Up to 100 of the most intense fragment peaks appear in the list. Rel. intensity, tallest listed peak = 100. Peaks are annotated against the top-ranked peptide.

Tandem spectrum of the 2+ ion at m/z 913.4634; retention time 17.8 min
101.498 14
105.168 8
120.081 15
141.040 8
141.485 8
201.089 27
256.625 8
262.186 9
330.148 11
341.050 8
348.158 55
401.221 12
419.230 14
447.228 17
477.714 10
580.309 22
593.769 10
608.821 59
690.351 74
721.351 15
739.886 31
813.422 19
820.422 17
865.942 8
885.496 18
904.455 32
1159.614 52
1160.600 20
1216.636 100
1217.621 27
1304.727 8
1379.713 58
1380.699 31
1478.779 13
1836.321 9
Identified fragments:
| m/z | ion |
|---|---|
| 721.351 | y7 |
| 820.422 | y8 +V |
| 1159.614 | y12 |
| 580.309 | y12^2+ |
| 1216.636 | y13 +G |
| 608.821 | y13^2+ |
| 1379.713 | y14 +Y |
| 690.351 | y14^2+ |
| 1478.779 | y15 +V |
| 739.886 | y15^2+ |
| 813.422 | y16^2+ +F |
| 201.089 | b2 +EA |
| 348.158 | b3 +F |
| 447.228 | b4 +V |
| 330.148 | b3-H2O |
| 419.230 | a4 |
| 904.455 | p-H2O^2+ |
| 120.081 | imm. F |
Potential peptides:
  EAFVYGPGGKVTGETASR	fairly confident, 90%
PTMs: none
Molecular formula: C80H124N22O27
Theoretical neutral mass: 1824.9006 Da
Mass error: +6.4 ppm
Backbone bonds with an ion: 7 of 17
Source protein: Membrane protein 6-pyruvoyl-tetrahydropterin synthase-related domain-containing protein (C3Y92_01345, A0A4P6HHX3)
Location: 791-808
Measured neutral mass: 1824.912 Da
Residues whose order the peaks leave open: E1-A2, P7-K10, T12-R18

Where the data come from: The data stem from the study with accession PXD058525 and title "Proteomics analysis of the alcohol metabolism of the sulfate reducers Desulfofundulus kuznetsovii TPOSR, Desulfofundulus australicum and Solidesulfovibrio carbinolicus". Mid-exponential cells pelleted, sonicated, reduced (DTT), urea-denatured, acrylamide-alkylated, protein aggregation capture on magnetic beads, on-bead trypsin digestion, C8 cleanup; label-free nLC-MS/MS on Orbitrap Exploris 480. Sample conditions: material: cells; genotype: wild type; treatment: electron donor: ethanol; dose: 20 mM; medium: sulfate basal medium with cobalt and vitamin B12; time: mid-exponential phase. Cleavage enzyme: trypsin. Spectra were acquired by HCD fragmentation; the instrument was Orbitrap Exploris 480.